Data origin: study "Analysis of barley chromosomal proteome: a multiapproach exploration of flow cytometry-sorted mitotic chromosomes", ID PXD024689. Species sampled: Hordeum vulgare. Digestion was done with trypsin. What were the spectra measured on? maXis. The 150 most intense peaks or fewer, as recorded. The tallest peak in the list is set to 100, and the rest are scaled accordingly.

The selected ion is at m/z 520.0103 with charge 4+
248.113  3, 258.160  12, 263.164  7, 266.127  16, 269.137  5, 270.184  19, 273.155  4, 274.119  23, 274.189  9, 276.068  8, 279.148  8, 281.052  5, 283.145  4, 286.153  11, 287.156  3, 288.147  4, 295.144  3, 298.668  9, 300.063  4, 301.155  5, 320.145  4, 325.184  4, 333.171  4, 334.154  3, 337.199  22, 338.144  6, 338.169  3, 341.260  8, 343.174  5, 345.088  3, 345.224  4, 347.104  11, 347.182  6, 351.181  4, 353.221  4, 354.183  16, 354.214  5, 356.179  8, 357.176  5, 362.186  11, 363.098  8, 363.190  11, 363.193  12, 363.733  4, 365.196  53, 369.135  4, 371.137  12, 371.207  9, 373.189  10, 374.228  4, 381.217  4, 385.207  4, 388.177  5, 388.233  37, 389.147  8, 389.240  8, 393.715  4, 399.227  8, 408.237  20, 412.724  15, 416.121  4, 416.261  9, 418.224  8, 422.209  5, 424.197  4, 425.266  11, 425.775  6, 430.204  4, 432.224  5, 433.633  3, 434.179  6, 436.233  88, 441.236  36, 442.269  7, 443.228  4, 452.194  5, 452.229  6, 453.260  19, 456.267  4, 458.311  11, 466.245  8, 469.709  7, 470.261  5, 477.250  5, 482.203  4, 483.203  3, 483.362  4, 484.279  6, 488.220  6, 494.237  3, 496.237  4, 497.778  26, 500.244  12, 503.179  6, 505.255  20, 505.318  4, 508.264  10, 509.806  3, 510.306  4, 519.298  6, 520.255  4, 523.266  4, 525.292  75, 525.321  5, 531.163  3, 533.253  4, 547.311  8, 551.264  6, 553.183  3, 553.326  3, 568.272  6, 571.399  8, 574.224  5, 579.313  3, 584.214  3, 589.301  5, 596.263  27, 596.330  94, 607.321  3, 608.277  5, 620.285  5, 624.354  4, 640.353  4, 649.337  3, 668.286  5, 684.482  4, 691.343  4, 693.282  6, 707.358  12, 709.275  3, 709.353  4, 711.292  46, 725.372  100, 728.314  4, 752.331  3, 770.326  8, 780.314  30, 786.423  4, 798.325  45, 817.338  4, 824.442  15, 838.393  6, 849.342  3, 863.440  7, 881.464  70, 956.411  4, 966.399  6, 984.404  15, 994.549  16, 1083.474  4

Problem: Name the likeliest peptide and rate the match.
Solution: HAGVAC[Carbamidomethyl]DSWVLGVEAHNVR
Match probability: 99%
Could also be: none in contention

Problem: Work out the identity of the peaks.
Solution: b3-H2O+ 248.113, b3+ 266.127, int(VLG) 270.184, int(SW) 274.119, y2+ 274.189, int(C[Carbamidomethyl]D) 276.068, y5++ 298.668, a4+ 337.199, int(C[Carbamidomethyl]DS-H2O) 345.088, int(AC[Carbamidomethyl]D) 347.104, b4-H2O+ 347.182, int(HNV) 351.181, y6-H2O++ 354.183, int(C[Carbamidomethyl]DS) 363.098, y6++ 363.193, b4+ 365.196, int(DSW-H2O) 371.137, y3-NH3+ 371.207, int(SWV) 373.189, y3+ 388.233, int(DSW) 389.147, y3+ isotope 389.240, int(LGVE) 399.227, a5+ 408.237, y7++ 412.724, b5-H2O+ 418.224, b5+ 436.233, y8++ 441.236, int(EAHN) 452.194, int(DSWV) 488.220, y9++ 497.778, y4-NH3+ 508.264, y4+ 525.292, y10++ 547.311, a6+ 568.272, b6+ 596.263, y5+ 596.330, y11++ 640.353, b7-H2O+ 693.282, y6-H2O+ 707.358, b7+ 711.292, y6+ 725.372, a8+ 770.326, b8-H2O+ 780.314, b8+ 798.325, y7+ 824.442, y8+ 881.464, a9+ 956.411, b9-H2O+ 966.399, b9+ 984.404, y9+ 994.549, b10+ 1083.474

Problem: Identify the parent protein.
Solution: Stem 28 kDa glycoprotein (LOC123449954, A0A8I6YBA2), residues 58 to 76.